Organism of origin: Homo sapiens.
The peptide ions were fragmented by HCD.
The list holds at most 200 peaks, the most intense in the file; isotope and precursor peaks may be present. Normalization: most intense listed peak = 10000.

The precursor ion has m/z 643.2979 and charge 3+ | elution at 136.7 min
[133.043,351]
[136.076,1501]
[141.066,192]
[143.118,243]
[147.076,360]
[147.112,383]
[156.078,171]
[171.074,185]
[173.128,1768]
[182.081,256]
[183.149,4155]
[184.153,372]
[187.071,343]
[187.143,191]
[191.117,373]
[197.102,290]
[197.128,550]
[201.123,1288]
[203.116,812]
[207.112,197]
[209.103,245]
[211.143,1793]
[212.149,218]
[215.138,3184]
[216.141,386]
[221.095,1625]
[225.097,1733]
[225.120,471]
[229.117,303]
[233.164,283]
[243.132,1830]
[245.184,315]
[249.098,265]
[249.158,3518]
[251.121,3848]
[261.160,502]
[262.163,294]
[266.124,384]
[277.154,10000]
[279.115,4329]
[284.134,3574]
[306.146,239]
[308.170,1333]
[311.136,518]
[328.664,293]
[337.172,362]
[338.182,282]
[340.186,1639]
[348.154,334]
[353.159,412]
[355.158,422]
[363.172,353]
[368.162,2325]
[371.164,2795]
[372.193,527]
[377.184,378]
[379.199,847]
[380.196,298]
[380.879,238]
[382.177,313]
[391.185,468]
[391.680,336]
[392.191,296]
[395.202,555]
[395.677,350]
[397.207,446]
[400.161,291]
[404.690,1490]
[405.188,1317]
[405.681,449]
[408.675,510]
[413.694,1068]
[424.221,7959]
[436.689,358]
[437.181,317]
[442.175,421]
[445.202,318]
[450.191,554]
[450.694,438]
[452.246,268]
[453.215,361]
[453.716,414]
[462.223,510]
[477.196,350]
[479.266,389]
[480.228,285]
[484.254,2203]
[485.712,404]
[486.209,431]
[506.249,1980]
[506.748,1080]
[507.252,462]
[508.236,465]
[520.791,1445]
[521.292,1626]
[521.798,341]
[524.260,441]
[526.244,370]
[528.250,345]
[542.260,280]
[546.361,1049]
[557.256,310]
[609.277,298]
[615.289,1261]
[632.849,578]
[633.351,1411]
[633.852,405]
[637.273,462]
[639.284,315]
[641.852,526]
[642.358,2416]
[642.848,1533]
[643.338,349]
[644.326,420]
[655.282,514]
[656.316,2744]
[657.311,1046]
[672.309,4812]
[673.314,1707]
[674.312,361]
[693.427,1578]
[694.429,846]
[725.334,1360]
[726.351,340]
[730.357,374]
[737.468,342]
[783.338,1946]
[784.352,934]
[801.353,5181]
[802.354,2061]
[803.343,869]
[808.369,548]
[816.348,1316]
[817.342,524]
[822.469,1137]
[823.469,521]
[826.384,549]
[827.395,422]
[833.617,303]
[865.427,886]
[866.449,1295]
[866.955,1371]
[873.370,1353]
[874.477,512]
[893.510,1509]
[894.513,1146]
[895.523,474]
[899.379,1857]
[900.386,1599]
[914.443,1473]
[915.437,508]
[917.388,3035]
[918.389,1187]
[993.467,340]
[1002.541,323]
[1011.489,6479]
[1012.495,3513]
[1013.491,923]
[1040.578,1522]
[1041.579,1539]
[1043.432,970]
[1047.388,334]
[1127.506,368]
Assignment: VAHSFNC[+57.0215]TPIEGMLSHQ (secure, 99%)
Theoretical neutral mass: 1926.8717 Da | Explained intensity: 36% | Cleavages seen: 13 of 16 | Observed mass: 1926.872 Da
Ion assignments:
1011.489 → y9
801.353 → y7
672.309 → y6
284.134 → y2
1012.495 → y9 iso1
917.388 → b8
371.164 → y3
656.316 → b6
484.254 → y4
802.354 → y7 iso1
506.249 → y9(2+)
783.338 → y7-18
899.379 → b8-18
673.314 → y6 iso1
340.186 → internal PIE
900.386 → b8-18 iso1
914.443 → y8
308.170 → b3
816.348 → b7
615.289 → y5
918.389 → b8 iso1
506.748 → y9(2+) iso1
1013.491 → y9 iso2
395.202 → b4
450.191 → b8-18(2+)
655.282 → y6-17
408.675 → b7(2+)
507.252 → y9(2+) iso2
397.207 → internal PIEG
524.260 → b5-18
450.694 → b8-18(2+) iso1
486.209 → internal HSFN
353.159 → y3-18
266.124 → y2-18
674.312 → y6 iso2
147.076 → y1
133.043 → imm C(cam)
528.250 → internal PIEGM
639.284 → b6-17
328.664 → b6(2+)
400.161 → b7-17(2+)
338.182 → internal LSH
143.118 → a2